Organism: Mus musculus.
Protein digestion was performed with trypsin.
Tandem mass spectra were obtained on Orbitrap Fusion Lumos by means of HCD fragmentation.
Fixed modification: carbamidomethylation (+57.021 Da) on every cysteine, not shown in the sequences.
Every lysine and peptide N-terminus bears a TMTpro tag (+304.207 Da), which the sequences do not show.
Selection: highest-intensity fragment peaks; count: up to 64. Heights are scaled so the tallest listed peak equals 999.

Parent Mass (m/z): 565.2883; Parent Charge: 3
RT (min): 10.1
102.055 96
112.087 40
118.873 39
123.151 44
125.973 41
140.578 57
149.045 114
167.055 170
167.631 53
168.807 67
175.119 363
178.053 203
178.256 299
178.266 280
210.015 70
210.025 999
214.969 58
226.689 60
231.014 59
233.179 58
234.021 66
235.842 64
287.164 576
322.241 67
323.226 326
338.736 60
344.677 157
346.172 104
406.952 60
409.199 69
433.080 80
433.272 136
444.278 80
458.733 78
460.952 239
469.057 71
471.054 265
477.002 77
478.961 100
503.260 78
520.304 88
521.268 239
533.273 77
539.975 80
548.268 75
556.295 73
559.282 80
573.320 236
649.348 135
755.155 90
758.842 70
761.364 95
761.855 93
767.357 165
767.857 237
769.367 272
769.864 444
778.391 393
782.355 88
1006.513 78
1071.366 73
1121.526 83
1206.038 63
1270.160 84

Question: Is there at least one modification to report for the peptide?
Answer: No modification to report.

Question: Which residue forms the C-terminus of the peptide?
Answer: Arginine (R)

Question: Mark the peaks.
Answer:
- imm E, 102.055
- imm R-NH3, 112.087
- y1, 175.119
- y6²⁺, 287.164
- y7²⁺, 344.677
- y8²⁺, 409.199
- b1, 433.272
- y9²⁺, 458.733
- b2, 520.304
- y6-NH3, 556.295
- p-H2O³⁺, 559.282
- y6, 573.320
- b3, 649.348
- b4-NH3, 761.364
- b4, 778.391
- b7, 1121.526

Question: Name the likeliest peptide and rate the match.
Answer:
  QSEEVEDGGGARR [99%]

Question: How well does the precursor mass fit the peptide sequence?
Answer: Calc. m/z 565.2857, error +4.7 ppm.

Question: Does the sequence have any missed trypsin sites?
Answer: Cleavage did not occur after R12; the total is 1.

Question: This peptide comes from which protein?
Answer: Long-chain-fatty-acid--CoA ligase 6 (Acsl6, Q91WC3), residues 60 to 72.

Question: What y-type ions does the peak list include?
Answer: y1, y6, y7, y8 and y9.